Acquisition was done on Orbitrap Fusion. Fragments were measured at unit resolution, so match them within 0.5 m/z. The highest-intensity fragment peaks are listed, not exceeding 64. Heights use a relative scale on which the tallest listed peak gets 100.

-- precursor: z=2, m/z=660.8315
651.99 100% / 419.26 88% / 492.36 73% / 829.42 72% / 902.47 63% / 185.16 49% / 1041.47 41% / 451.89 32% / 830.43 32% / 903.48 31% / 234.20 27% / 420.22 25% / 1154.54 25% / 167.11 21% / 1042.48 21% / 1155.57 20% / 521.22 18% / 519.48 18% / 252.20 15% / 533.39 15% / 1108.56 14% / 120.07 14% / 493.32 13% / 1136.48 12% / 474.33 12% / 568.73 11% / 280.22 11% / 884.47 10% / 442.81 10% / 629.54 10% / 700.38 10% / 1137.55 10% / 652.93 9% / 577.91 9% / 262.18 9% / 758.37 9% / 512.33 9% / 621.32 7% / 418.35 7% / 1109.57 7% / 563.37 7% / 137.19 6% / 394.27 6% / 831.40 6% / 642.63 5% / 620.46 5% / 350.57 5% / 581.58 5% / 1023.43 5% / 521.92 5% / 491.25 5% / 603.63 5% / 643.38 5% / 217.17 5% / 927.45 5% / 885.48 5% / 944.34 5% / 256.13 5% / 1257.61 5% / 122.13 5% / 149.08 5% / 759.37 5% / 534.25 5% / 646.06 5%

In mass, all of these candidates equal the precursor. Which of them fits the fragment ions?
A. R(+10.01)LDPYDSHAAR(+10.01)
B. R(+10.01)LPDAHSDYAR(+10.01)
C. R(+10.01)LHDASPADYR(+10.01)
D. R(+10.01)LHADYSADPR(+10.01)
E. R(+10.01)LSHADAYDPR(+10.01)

Pick B, R(+10.01)LPDAHSDYAR(+10.01). Ion matches (b and y): 12 for A, 23 for B, 11 for C, 9 for D and 8 for E.

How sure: 99%
Interpreted peaks: y1+ = 185.16, y2+ = 256.13, y3+ = 419.26, y4+ = 534.25, y5+ = 621.32, y6+ = 758.37, y7+ = 829.42, y8+ = 944.34, y9+ = 1041.47, y9++ = 521.22, y10+ = 1154.54, y10++ = 577.91, b2+ = 280.22, b4+ = 492.36, b5+ = 563.37, b6+ = 700.38, b7++ = 394.27, b8+ = 902.47, b8++ = 451.89, b9++ = 533.39, b10+ = 1136.48, y1-H2O+ = 167.11, y8-NH3+ = 927.45, y9-H2O+ = 1023.43, y9-H2O++ = 512.33, b2-H2O+ = 262.18, b4-H2O+ = 474.33, b8-H2O+ = 884.47, a2+ = 252.20, a10+ = 1108.56, b10++ or y10-H2O++ = 568.73, p-H2O++ = 651.99, y3+ 13C = 420.22, b4+ 13C = 493.32, y6+ 13C = 759.37, y7+ 13C = 830.43, b8+ 13C = 903.48, y9+ 13C = 1042.48, y10+ 13C = 1155.57